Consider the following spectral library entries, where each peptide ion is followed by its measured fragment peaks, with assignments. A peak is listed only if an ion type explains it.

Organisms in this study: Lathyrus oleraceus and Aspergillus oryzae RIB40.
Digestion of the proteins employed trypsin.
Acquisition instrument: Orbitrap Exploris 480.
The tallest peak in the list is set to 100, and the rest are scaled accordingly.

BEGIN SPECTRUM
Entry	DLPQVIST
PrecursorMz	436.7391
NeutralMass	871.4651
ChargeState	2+
m/z, Rel. Int., Annotation
120.065, 42, y1
189.087, 21, y2-H2O
198.124, 5, PQ-CO internal
201.123, 100, a2
207.098, 33, y2
226.118, 55, PQ internal
229.119, 12, b2
325.188, 60, PQV internal
419.248, 6, y4
454.230, 6, b4
525.303, 10, a5
553.301, 8, b5
END SPECTRUM
Est. probability: 0.98